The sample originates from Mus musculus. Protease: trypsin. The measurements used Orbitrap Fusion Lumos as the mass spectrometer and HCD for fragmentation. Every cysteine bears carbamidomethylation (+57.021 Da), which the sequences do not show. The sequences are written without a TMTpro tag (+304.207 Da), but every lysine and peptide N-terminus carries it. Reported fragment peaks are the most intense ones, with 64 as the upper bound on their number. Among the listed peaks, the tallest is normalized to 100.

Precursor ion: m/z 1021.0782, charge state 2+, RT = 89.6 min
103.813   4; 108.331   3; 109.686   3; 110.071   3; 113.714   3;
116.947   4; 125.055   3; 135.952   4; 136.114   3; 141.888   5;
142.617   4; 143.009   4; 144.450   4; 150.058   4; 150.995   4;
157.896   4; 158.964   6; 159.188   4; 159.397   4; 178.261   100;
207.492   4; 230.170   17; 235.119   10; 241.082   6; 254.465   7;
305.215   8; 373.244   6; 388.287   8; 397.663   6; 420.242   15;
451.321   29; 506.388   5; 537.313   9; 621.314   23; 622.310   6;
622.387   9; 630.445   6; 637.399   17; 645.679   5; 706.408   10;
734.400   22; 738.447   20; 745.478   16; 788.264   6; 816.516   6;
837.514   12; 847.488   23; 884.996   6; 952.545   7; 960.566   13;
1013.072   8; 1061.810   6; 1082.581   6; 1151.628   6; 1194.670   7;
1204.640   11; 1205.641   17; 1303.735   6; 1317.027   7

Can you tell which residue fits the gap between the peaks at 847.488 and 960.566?
Taking the difference yields 113.078, in agreement with leucine or isoleucine (L/I), residue mass 113.084.

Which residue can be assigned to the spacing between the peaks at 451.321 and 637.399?
It works out to 186.078, which fits tryptophan (W) (residue mass 186.079).

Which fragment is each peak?
ion	m/z
y1	451.321
y2	637.399
y3	738.447
y4	837.514
y5	952.545
y7	1194.670
b1	420.242
b3	621.314
b4	734.400
b5	847.488
b6	960.566
b8	1204.640
a4	706.408
tag ion	305.215
b8 M+1	1205.641

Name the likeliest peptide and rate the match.
DSNLLLEDVTWK
Probability correct: 99%